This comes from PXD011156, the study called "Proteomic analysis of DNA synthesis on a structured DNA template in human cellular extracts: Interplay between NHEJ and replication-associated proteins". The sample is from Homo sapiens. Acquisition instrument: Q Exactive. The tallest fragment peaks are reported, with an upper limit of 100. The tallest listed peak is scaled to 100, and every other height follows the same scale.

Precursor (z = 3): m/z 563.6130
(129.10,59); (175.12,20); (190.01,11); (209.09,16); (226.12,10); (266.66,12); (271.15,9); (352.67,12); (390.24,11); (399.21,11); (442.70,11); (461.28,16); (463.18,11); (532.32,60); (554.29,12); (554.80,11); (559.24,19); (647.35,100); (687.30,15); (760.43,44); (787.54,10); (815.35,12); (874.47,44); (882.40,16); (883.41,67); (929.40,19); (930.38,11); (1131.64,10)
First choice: NRQC[Carbamidomethyl]QQNLDAASKR
Confidence in the match: 0.99
PTMs: carbamidomethylation on C4 | Chemical formula: C65H113N27O24S | Theoretical neutral mass: 1687.8172 Da | Mass error: -0.0 ppm | Backbone bonds with an ion: 11 of 13 | Source protein: Mitotic spindle assembly checkpoint protein MAD1 (MAD1L1, Q9Y6D9) | Observed mass: 1687.817 Da
Peak assignments: 175.12 is y1; 266.66 is y5(2+); 271.15 is b2; 390.24 is y3; 399.21 is b3; 461.28 is y4; 532.32 is y5; 559.24 is b4; 647.35 is y6; 687.30 is b5; 760.43 is y7; 815.35 is b6; 874.47 is y8; 929.40 is b7